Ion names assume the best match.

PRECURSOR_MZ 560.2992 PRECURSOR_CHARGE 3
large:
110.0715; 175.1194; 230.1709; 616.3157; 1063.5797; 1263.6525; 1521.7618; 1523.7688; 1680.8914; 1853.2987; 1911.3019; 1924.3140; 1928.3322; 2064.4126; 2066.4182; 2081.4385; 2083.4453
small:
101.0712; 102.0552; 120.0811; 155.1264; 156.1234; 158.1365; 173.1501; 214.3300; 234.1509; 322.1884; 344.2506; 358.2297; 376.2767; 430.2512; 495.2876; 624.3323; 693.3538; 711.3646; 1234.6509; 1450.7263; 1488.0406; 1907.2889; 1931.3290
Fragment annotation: 175.1194: y1 | 1063.5797: y6 | 430.2512: b2 | 616.3157: b4 | 102.0552: immonium E | 230.1709: cleaved tag
ID: (+229.16)-AEADC(+57.02)EK(+229.16)LER
Confidence: 0.90
Calculated mass: 1677.8762 Da; Precursor mass error: -0.2 ppm; Explained intensity: 28%; Bond coverage: 3 of 9; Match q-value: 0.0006; Order taken from the database: A1-E2, A3-D4, C5-E9

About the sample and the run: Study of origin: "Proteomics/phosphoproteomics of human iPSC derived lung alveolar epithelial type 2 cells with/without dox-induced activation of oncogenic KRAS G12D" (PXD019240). The sample derives from Homo sapiens. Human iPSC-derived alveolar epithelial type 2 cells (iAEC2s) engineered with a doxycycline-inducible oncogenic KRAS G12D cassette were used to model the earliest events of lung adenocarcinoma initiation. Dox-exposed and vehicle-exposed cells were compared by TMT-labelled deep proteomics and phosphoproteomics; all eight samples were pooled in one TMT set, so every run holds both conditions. Recorded for this sample: strain: iPSC line with NKX2-1 GFP and SFTPC tdTomato reporters; material: iPSC-derived alveolar epithelial type 2 cells; genotype: doxycycline-inducible KRAS G12D in AAVS1; extract: whole proteome; tmt mix: doxycycline vs vehicle. Proteins were subjected to digestion with trypsin. MS used: Q Exactive HF-X. These are deconvoluted peaks, so an ion of higher charge, the precursor included, can appear at its 1+ m/z.